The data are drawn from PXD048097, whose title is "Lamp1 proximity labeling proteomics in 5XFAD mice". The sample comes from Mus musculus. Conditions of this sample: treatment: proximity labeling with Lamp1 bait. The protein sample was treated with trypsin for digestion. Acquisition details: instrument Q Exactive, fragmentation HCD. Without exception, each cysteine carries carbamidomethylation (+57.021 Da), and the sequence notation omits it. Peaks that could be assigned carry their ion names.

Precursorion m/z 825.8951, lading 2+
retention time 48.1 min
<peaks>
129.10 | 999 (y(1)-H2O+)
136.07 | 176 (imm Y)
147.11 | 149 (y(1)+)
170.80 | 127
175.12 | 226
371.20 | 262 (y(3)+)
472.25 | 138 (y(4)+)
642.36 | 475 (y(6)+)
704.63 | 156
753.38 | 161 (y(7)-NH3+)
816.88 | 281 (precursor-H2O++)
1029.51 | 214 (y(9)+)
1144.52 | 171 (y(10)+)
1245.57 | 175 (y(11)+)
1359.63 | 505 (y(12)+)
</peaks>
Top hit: KYNTDCVQGLTHSK (high, 99%)
Modified residues: only the fixed ones | Molecular formula: C69H111N21O24S | Monoisotopic mass: 1649.7832 Da | Precursor mass error: -4.5 ppm | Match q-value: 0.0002 | Species: Mus musculus | Observed mass: 1649.776 Da | Residues whose order the peaks leave open: K1-Y2, C6-Q8, G9-L10, H12-S13